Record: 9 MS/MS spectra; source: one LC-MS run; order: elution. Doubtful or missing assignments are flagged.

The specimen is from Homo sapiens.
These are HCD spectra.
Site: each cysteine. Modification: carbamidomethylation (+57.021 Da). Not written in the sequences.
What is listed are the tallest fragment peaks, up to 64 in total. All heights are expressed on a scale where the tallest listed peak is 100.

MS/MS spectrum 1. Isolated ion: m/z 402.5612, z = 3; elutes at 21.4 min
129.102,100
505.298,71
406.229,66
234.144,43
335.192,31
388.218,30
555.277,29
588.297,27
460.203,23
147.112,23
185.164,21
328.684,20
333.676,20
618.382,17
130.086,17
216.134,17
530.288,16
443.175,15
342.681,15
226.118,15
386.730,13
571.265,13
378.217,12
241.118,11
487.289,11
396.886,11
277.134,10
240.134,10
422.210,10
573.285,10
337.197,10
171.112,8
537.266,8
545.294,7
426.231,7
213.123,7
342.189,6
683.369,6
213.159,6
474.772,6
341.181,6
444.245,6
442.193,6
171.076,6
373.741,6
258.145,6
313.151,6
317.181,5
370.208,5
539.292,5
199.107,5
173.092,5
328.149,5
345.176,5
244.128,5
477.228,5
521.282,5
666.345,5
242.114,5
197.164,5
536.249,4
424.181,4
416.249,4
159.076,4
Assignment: KESDKLVATSK
Estimated confidence: 99%
Calculated mass: 1204.6663 Da
Taxon: Homo sapiens
Annotated peaks: 129.102: y1-H2O, 505.298: y5, 406.229: y4, 234.144: y2, 335.192: y3, 388.218: y4-H2O, 588.297: b5, 460.203: b4, 147.112: y1, 185.164: internal-LV-CO, 618.382: y6, 130.086: y1-NH3, 216.134: y2-H2O, 530.288: b10++, 443.175: b4-NH3, 342.681: b6-NH3++, 241.118: b2-NH3, 487.289: y5-H2O, 396.886: p-NH3+++, 240.134: b2-H2O, 171.112: internal-VA, 342.189: b6-H2O++, 683.369: b6-H2O, 213.159: internal-LV, 474.772: y9++, 444.245: internal-SDKL, 442.193: b4-H2O, 373.741: y7++, 258.145: b2, 317.181: a3, 539.292: y10++, 173.092: b3++, 328.149: b3-NH3, 345.176: b3, 244.128: internal-DK, 521.282: b10-H2O++

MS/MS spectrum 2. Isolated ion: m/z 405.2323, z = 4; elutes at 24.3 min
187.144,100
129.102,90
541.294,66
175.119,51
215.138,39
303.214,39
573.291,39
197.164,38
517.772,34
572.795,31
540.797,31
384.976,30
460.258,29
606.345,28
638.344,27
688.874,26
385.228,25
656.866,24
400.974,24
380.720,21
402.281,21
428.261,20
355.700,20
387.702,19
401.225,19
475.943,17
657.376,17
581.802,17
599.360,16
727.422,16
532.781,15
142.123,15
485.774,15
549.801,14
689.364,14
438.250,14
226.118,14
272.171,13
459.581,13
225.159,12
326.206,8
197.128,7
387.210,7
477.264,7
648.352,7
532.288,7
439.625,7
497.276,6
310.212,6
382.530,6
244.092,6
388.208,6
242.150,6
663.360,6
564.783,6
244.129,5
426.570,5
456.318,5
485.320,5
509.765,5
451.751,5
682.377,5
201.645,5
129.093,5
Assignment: KITLQDKQNM(+15.99)VKR
Estimated confidence: 99%
Calculated mass: 1616.9032 Da
Taxon: Homo sapiens
Annotated peaks: 175.119: y1, 303.214: y2, 573.291: y9-NH3++, 517.772: y8++, 572.795: y9-H2O++, 460.258: y7++, 606.345: y10-CH4SO++, 638.344: y10++, 688.874: y11++, 656.866: y11-CH4SO++, 400.974: p-NH3++++, 402.281: y3, 428.261: y7-CH4SO++, 387.702: y6-NH3++, 401.225: p-NH3++++ iso1, 581.802: y9++, 599.360: y5-CH4SO, 727.422: y6-CH4SO, 485.774: y8-CH4SO++, 549.801: y9-CH4SO++, 459.581: y11+++, 225.159: b2-NH3, 326.206: b3-NH3, 532.288: y4-NH3, 497.276: y12+++, 388.208: y9+++, 663.360: y5, 456.318: b4, 485.320: y4-CH4SO, 451.751: y7-NH3++, 682.377: b6-NH3, 201.645: y3++

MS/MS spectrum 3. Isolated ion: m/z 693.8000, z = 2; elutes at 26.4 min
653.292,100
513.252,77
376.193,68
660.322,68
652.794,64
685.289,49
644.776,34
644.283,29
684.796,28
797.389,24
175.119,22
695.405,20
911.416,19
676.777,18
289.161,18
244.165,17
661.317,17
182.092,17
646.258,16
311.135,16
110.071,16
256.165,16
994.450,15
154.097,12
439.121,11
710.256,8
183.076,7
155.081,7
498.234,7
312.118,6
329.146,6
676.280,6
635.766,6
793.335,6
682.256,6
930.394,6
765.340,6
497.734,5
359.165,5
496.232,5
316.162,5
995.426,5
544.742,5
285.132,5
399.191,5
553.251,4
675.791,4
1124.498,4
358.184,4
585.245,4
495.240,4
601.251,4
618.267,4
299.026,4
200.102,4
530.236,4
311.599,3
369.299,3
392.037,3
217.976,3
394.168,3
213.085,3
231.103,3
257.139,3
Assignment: QAEM(+15.99)NHFHSNR
Estimated confidence: 99%
Calculated mass: 1385.5895 Da
Taxon: Homo sapiens
Annotated peaks: 513.252: y4, 376.193: y3, 660.322: y5, 685.289: p-NH3++, 684.796: p-H2O++, 797.389: y6, 175.119: y1, 911.416: y7, 289.161: y2, 182.092: b2-H2O, 311.135: b3-H2O, 110.071: immonium H, 710.256: b6-NH3, 183.076: b2-NH3, 312.118: b3-NH3, 329.146: b3, 359.165: y3-NH3, 496.232: y4-NH3, 285.132: internal-HF, 399.191: y6++, 358.184: y3-H2O, 585.245: y9-H2O++, 495.240: y4-H2O, 200.102: b2, 257.139: internal-HF-CO

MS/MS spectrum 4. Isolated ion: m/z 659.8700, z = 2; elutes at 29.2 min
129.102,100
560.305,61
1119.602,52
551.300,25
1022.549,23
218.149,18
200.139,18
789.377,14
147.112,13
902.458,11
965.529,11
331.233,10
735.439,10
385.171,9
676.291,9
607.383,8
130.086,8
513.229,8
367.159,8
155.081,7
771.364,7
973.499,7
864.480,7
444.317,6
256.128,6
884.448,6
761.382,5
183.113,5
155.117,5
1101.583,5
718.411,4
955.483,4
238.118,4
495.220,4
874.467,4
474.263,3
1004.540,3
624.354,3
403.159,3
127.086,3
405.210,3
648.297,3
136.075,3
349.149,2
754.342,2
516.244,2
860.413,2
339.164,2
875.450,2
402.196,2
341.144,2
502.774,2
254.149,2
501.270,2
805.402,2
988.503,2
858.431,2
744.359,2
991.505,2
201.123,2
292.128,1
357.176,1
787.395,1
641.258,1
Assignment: AKPGTEQYLLAK
Estimated confidence: 99%
Calculated mass: 1317.7293 Da
Taxon: Homo sapiens
Annotated peaks: 129.102: y1-H2O, 560.305: y10++, 1119.602: y10, 551.300: b10++, 1022.549: y9, 218.149: y2, 200.139: b2, 147.112: y1, 965.529: y8, 331.233: y3, 735.439: y6, 385.171: internal-PGTE, 676.291: internal-PGTEQY, 607.383: y5, 130.086: y1-NH3, 513.229: internal-PGTEQ, 155.081: internal-PG, 864.480: y7, 444.317: y4, 256.128: internal-PGT, 183.113: b2-NH3, 1101.583: b10, 718.411: y6-NH3, 238.118: internal-PGT-H2O, 474.263: y8-H2O++, 1004.540: y9-H2O, 624.354: y11++, 127.086: internal-PG-CO, 405.210: internal-QYL, 136.075: immonium Y, 502.774: y9-H2O++, 988.503: b9, 201.123: y2-NH3, 292.128: internal-QY

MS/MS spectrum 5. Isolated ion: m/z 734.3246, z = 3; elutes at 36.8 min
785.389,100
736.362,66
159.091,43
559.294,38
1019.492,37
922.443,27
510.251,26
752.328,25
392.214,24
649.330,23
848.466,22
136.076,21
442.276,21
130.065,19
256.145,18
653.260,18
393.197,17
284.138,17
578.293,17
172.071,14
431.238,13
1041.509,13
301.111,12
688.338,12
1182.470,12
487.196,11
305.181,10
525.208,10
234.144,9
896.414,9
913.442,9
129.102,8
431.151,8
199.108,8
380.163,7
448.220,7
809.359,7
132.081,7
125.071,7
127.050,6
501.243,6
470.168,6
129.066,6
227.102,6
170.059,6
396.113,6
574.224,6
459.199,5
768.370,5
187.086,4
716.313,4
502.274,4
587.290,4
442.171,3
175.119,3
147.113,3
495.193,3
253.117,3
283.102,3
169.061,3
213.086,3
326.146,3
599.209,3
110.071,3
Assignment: ASNN(+0.98)HQVGSGNDPWSAWSASK
Estimated confidence: 50%
Competing matches: ASN(+0.98)NHQVGSGNDPWSAWSASK (45%)
Taxon: Homo sapiens
Annotated peaks (first sequence): 736.362: y7, 159.091: immonium W, 1019.492: y9, 922.443: y8, 510.251: y9++, 752.328: b7, 392.214: y4, 649.330: y6, 256.145: internal-PW-CO, 653.260: b6, 284.138: internal-PW, 578.293: y5, 172.071: internal-GN, 1182.470: b12, 305.181: y3, 525.208: b5, 234.144: y2, 129.102: y1-H2O, 809.359: b8, 501.243: y9-H2O++, 716.313: y14-H2O++, 147.113: y1, 495.193: internal-NN(+0.98)HQ, 213.086: internal-DP, 110.071: immonium H

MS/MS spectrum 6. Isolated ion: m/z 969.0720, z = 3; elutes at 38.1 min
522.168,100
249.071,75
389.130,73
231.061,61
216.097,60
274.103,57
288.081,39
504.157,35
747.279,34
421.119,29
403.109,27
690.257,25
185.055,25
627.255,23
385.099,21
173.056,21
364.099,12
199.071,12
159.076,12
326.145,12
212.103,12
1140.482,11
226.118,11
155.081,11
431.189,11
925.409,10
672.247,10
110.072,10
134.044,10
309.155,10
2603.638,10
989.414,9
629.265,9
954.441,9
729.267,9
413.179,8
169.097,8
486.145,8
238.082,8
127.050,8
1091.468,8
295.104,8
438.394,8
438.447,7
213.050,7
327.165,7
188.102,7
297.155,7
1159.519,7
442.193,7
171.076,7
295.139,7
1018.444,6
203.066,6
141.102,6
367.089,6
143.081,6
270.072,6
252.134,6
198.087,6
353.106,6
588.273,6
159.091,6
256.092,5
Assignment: NTNTPNNWDTAFGHPQAYQGPATGDDD via the M+1 peak
Estimated confidence: 85%
Competing matches: something unlisted (15%)
Calculated mass: 2903.2019 Da
Taxon: Homo sapiens
Annotated peaks: 522.168: y5, 249.071: y2, 389.130: internal-TGDD, 231.061: y2-H2O, 216.097: b2, 274.103: internal-TGD, 288.081: internal-GDD, 504.157: y5-H2O, 747.279: y8, 421.119: y4, 403.109: y4-H2O, 690.257: y7, 627.255: internal-PNNWD, 173.056: internal-GD, 364.099: y3, 199.071: b2-NH3, 159.076: internal-TG, 326.145: internal-PNN, 212.103: internal-PN, 226.118: internal-PQ, 155.081: internal-GP, 431.189: b4, 672.247: y7-H2O, 110.072: immonium H, 134.044: y1, 729.267: y8-H2O, 413.179: b4-H2O, 169.097: internal-PA, 327.165: internal-GPAT, 188.102: a2, 297.155: internal-PQA, 442.193: internal-PATGD, 141.102: internal-PA-CO, 198.087: b2-H2O, 588.273: internal-PQAYQ, 159.091: immonium W, 256.092: internal-TGD-H2O

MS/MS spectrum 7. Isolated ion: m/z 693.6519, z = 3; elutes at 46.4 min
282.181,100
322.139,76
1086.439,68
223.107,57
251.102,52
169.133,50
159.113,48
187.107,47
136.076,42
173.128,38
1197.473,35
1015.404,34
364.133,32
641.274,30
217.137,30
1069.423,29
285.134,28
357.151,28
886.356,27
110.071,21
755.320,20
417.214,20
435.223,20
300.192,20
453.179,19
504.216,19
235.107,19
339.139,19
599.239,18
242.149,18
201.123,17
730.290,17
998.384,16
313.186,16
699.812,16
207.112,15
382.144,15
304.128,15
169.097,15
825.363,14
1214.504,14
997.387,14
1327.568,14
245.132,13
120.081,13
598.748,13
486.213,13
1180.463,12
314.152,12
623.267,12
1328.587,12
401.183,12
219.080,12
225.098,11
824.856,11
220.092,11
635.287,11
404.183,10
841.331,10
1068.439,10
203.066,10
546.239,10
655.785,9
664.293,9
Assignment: VSIMSYALQAEMNHFHSN
Estimated confidence: 99%
Calculated mass: 2077.9350 Da
Taxon: Homo sapiens
Annotated peaks: 282.181: b3-H2O, 322.139: internal-SYA, 1086.439: y9, 223.107: internal-SY-CO, 251.102: internal-SY, 159.113: a2, 187.107: b2, 136.076: immonium Y, 173.128: internal-SI-CO, 1197.473: y10-NH3, 1015.404: y8, 364.133: internal-MSY-H2O, 641.274: y5, 217.137: internal-IM-CO, 1069.423: y9-NH3, 285.134: internal-HF, 357.151: y3, 886.356: y7, 110.071: immonium H, 755.320: y6, 435.223: internal-SYAL, 300.192: b3, 453.179: internal-MSYA, 504.216: y4, 235.107: internal-YA, 339.139: y3-H2O, 599.239: y10-NH3++, 242.149: internal-LQ, 201.123: internal-SI, 998.384: y8-NH3, 313.186: internal-ALQ, 699.812: y12++, 207.112: internal-YA-CO, 382.144: internal-MSY, 304.128: internal-SYA-H2O, 169.097: b2-H2O, 825.363: y14++ iso1, 1214.504: y10, 997.387: y8-H2O, 1327.568: y11, 245.132: internal-IM, 120.081: immonium F, 598.748: y10-H2O++, 486.213: y4-H2O, 623.267: y5-H2O, 219.080: internal-MS, 225.098: internal-HS, 824.856: y14++, 220.092: y2, 1068.439: y9-H2O, 203.066: y2-NH3, 655.785: y11-NH3++, 664.293: y11++

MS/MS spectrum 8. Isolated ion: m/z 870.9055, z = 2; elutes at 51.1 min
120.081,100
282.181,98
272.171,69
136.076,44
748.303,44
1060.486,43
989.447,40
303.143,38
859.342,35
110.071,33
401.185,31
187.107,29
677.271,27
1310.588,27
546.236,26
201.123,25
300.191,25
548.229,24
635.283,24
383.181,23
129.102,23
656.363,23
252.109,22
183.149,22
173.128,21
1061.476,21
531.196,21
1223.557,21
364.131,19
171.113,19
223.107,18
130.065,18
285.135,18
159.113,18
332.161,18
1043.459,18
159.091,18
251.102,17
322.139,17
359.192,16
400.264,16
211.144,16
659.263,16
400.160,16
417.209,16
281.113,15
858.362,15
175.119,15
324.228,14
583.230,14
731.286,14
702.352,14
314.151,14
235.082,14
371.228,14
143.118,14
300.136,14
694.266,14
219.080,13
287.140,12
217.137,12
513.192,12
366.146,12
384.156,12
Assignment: VSIMSYALQAEMNHF
Estimated confidence: 99%
Calculated mass: 1739.8011 Da
Taxon: Homo sapiens
Annotated peaks: 120.081: immonium F, 282.181: b3-H2O, 136.076: immonium Y, 748.303: y6, 1060.486: y9, 989.447: y8, 303.143: y2, 859.342: y7-NH3, 110.071: immonium H, 187.107: b2, 677.271: y5, 1310.588: y11, 201.123: internal-SI, 300.191: b3, 548.229: y4, 252.109: internal-NH, 173.128: internal-SI-CO, 531.196: y4-NH3, 1223.557: y10, 223.107: internal-SY-CO, 285.135: y2-H2O, 159.113: a2, 332.161: internal-SIM, 1043.459: y9-NH3, 251.102: internal-SY, 322.139: internal-SYA, 659.263: y5-H2O, 400.160: y3-NH3, 858.362: y7-H2O, 731.286: y6-NH3, 314.151: internal-SIM-H2O, 219.080: internal-MS

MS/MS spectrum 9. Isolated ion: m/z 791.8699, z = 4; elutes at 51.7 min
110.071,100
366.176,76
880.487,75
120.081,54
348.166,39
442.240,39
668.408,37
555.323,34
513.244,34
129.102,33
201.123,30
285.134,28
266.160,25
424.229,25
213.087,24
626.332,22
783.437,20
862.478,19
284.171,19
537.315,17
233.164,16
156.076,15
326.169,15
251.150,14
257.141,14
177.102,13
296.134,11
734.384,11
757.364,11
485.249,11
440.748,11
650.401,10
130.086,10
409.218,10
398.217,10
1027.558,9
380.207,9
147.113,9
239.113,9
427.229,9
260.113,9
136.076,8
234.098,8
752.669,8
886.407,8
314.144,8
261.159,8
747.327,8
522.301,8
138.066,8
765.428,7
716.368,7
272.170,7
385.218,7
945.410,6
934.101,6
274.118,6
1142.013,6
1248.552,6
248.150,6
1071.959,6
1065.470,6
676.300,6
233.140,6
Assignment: LHFLMECN(+0.98)HEYKGFLGCFPDIIGTHK
Estimated confidence: 70%
Competing matches: LHFLMECNHEYKGFLGCFPDIIGTHK via the M+1 peak (15%)
Taxon: Homo sapiens
Annotated peaks (first sequence): 110.071: immonium H, 880.487: y8, 120.081: immonium F, 442.240: y4, 668.408: y6, 555.323: y5, 129.102: y1-H2O, 285.134: internal-HF, 266.160: y2-H2O, 424.229: y4-H2O, 213.087: internal-PD, 783.437: y7, 862.478: y8-H2O, 284.171: y2, 537.315: y5-H2O, 233.164: internal-FL-CO, 326.169: internal-PDI, 251.150: b2, 257.141: internal-HF-CO, 296.134: internal-GTH, 440.748: y8++, 650.401: y6-H2O, 130.086: y1-NH3, 409.218: internal-IGTH, 398.217: b3, 1027.558: y9, 380.207: b3-H2O, 147.113: y1, 239.113: internal-TH, 136.076: immonium Y, 261.159: internal-FL, 765.428: y7-H2O, 385.218: y3, 233.140: b2-H2O